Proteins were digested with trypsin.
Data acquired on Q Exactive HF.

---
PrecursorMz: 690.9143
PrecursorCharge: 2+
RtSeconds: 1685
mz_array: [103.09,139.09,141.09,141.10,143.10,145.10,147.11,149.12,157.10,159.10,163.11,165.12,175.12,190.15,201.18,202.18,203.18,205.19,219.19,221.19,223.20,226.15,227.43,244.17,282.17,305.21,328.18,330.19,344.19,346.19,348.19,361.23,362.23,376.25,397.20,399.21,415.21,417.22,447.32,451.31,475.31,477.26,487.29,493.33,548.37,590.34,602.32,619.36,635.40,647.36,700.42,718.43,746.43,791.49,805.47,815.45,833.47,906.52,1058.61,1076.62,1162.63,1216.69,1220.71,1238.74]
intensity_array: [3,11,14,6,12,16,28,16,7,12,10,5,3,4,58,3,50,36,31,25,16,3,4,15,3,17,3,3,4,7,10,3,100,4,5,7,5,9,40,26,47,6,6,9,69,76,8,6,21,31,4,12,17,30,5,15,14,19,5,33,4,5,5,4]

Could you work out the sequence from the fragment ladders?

The precursor ion (m/z 690.9143, charge 2+) has a neutral mass of 1379.814 Da.

With water plus a proton (19.018) as the starting point, the y ladder from the C-terminus reads:
y1 451.31: +432.29 = K(+304.21)
y2 548.37: +97.06 = P
y3 635.40: +87.03 = S
y 791.49: +156.09 = a gap (could be R, or G + V, in either order)
y 906.52: +115.03 = a gap consistent with D
Taking the last y ion from MH+ leaves 474.30 = a gap (could be A + V, or G + L/I, after taking off the terminal +304.21, in either order)

The b ions, taken from the N-terminus, build up from a proton (1.007):
b1 362.23: +361.22 = G with the terminal +304.21
b2 475.31: +113.08 = L/I
b3 590.34: +115.03 = a gap consistent with D
b4 647.36: +57.02 = G
b5 746.43: +99.07 = V
b6 833.47: +87.04 = S
Subtract the last b ion from the whole peptide (MH+, less water): 529.34 = a gap (could be K(+304.21) + P, in either order)

Combined: [iTRAQ8plex]-GL[115.03 Da]GVSPK[iTRAQ8plex]. These steps give only the mass of each gap. Each L may be isoleucine.

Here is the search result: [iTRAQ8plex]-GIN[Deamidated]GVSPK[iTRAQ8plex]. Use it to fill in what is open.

The gap of 115.03 is N[Deamidated], calculated 115.027.
Total: 1379.823 Da calculated, 1379.814 Da from the precursor.

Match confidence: 99%
Annotated peaks: y1 = 451.31; y2 = 548.37; y3 = 635.40; y5 = 791.49; y6 = 906.52; b1 = 362.23; b2 = 475.31; b3 = 590.34; b4 = 647.36; b5 = 746.43; b6 = 833.47; b6-H2O = 815.45; a2 = 447.32; a4 = 619.36; a5 = 718.43; GV internal = 157.10; intact tag = 305.21